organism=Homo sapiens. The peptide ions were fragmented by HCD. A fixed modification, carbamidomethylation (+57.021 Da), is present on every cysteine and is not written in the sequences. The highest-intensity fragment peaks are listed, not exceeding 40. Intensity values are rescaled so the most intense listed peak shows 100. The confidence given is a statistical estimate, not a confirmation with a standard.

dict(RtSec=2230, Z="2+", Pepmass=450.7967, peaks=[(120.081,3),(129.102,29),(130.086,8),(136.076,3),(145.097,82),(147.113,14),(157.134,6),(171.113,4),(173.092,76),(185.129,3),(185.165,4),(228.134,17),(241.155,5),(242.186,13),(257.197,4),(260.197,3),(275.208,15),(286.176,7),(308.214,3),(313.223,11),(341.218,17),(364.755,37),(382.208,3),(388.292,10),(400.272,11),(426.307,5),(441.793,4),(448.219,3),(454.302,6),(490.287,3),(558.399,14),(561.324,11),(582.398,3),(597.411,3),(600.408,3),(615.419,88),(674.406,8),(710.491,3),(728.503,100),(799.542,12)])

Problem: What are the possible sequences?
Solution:
1) TALGGILKK (prob. 0.99)

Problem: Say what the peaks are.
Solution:
mz,ion
129.102,y1-H2O
130.086,y1-NH3
145.097,a2
147.113,y1
157.134,int. AL-CO
171.113,int. LG
173.092,b2
185.129,int. AL
228.134,int. LGG
242.186,int. LK
257.197,y2-H2O
275.208,y2
286.176,b3
308.214,y6 2+
341.218,int. LGGI
364.755,y7 2+
382.208,b5-H2O
388.292,y3
400.272,y8 2+
441.793,precursor-H2O 2+
558.399,y5
615.419,y6
728.503,y7
799.542,y8

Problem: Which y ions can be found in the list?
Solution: y1, y2, y3, y5, y6, y7 and y8.

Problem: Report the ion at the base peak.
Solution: The peak at m/z 728.503 comes from y7, that is, the last 7 residues (LGGILKK), charge 1+.

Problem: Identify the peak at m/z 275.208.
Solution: The identity of the m/z 275.208 peak is y2: the last 2 residues (KK), charge 1+.

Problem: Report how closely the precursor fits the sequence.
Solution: Expected m/z 450.7975; deviation -1.7 ppm.